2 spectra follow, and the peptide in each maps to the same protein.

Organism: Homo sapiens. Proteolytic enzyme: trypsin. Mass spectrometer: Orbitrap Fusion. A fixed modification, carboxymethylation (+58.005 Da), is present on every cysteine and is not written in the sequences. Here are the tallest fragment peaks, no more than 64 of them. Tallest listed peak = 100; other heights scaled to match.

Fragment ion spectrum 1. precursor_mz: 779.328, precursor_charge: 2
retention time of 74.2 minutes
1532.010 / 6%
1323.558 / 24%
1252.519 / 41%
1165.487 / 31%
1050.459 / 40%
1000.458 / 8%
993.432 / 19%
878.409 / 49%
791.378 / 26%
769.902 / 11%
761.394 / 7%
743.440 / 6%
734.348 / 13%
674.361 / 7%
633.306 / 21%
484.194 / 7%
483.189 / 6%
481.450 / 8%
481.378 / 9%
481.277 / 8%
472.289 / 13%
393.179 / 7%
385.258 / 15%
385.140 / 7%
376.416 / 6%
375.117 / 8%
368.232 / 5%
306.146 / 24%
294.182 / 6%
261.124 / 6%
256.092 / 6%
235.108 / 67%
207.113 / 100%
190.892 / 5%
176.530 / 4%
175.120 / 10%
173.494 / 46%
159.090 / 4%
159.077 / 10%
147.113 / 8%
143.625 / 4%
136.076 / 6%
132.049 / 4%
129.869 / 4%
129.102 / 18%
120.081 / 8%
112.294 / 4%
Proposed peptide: SFASDGDSGTCSPLR (prob. 0.99)
What each peak is: 120.081 is F immonium | 159.077 is int(AS) | 175.120 is y1+ | 207.113 is a2+ | 235.108 is b2+ | 306.146 is b3+ | 368.232 is y3-NH3+ | 375.117 is int(SDGD) | 385.258 is y3+ | 393.179 is b4+ | 472.289 is y4+ | 633.306 is y5+ | 734.348 is y6+ | 791.378 is y7+ | 878.409 is y8+ | 993.432 is y9+ | 1050.459 is y10+ | 1165.487 is y11+ | 1252.519 is y12+ | 1323.558 is y13+

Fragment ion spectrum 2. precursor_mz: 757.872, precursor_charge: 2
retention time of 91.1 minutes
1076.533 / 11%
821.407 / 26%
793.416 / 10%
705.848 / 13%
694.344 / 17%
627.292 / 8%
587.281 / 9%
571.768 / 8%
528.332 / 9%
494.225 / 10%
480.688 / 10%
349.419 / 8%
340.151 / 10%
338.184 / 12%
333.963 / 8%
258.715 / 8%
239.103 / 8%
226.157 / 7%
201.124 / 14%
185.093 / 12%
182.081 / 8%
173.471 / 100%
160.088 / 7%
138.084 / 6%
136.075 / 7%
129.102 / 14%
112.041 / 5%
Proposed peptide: KYSDVEVPASVTGY (prob. 0.99)
What each peak is: 136.075 is Y immonium | 182.081 is y1+ | 239.103 is y2+ | 340.151 is y3+ | 494.225 is b4+ | 694.344 is y7+ | 793.416 is y8+ | 821.407 is b7+ | 1076.533 is b10+

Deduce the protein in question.
Alpha-adducin (ADD1, P35611).

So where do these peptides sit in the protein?
KYSDVEVPASVTGY (406-419), SFASDGDSGTCSPLR (420-434).

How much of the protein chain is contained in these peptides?
The peptides cover 29 of the 737 residues, i.e. 4%.